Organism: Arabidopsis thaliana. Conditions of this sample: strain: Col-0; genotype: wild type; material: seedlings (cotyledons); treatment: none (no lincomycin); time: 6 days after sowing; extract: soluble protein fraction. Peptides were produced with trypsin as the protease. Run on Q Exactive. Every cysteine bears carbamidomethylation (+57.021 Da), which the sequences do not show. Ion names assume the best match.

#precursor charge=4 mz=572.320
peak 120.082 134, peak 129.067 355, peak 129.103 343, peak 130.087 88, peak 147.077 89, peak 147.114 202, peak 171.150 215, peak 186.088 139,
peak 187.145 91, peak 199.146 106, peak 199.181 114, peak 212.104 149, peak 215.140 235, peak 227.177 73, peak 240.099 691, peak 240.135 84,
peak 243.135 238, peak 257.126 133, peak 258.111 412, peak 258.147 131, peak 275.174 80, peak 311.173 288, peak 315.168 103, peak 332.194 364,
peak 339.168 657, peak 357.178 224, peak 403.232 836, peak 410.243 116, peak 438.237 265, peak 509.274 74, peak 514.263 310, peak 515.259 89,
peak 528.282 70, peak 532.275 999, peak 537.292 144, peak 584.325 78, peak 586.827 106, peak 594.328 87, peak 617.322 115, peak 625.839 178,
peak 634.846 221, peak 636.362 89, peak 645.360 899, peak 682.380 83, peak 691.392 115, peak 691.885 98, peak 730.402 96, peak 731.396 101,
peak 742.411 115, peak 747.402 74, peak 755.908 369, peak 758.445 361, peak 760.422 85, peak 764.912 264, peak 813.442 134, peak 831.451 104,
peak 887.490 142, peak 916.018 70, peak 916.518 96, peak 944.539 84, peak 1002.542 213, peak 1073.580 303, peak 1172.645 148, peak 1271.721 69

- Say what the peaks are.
  147.114  y1 +K
275.174  y2 +Q
332.194  y3 +G
403.232  y4 +A
532.275  y5 +E
645.360  y6 +L
758.445  y7 +I
887.490  y8 +E
916.018  y17^2+
258.111  b2 +EQ
357.178  b3 +V
764.912  b14^2+
129.103  y1-H2O
130.087  y1-NH3
258.147  y2-NH3
315.168  y3-NH3
514.263  y5-H2O
240.099  b2-H2O
339.168  b3-H2O
438.237  b4-H2O
509.274  b5-H2O
584.325  b11-H2O^2+
634.846  b12-H2O^2+
691.392  b13-H2O^2+
691.885  b13-NH3^2+
755.908  b14-H2O^2+
129.067  int(AG)
171.150  int(VV-CO)
186.088  int(GQ)
187.145  int(TL-CO)
199.146  int(VV)
199.181  int(IL-CO)
215.140  int(TL)
227.177  int(IL)
243.135  int(LE)
257.126  int(AGQ)
916.518  y17^2+ iso1

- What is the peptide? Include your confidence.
  EQVVAGTLHHLTLEILEAGQK
Confidence in the match: high

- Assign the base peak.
  Ion y5 is the peak at m/z 532.275: the last 5 residues (EAGQK), charge 1+.

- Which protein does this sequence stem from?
  Cysteine proteinase inhibitor 6 (CYS6, Q8H0X6), residues 81 to 101; number of other genes with the same peptide: 3.

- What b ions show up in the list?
  b2, b3 and b14.